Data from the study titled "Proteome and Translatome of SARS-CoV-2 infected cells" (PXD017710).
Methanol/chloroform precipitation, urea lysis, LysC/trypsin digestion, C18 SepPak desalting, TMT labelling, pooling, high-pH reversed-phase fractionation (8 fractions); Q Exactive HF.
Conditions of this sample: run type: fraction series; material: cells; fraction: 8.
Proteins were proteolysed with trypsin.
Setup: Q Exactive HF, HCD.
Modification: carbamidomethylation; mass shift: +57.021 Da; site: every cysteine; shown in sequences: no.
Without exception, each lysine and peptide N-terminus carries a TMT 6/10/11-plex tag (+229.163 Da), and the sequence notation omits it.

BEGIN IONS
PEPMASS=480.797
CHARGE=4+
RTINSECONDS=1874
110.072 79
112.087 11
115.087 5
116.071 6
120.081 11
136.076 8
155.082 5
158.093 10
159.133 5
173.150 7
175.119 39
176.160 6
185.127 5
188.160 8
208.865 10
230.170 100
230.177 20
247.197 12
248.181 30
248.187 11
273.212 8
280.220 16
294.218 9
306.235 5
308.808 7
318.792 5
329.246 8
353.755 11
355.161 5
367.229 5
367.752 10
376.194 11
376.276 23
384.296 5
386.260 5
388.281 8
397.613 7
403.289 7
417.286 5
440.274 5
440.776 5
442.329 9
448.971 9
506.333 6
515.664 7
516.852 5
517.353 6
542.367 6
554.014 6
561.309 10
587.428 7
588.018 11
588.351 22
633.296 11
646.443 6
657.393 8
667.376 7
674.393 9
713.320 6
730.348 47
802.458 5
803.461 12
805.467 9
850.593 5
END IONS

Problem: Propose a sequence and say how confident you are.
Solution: KFVKPGAENSR - 99%

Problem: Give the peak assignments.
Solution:
ion	m/z
immonium R-NH3	112.087
immonium F	120.081
y1-NH3+	158.093
y1+	175.119
tag ion	230.170
b1++	294.218
PGAE internal	355.161
b2++	367.752
y3+	376.194
b4+++	397.613
b3++	417.286
b6+++	448.971
b8+++	515.664
b1+	587.428
y6+	633.296
y10++	667.376
y7-NH3+	713.320
y7+	730.348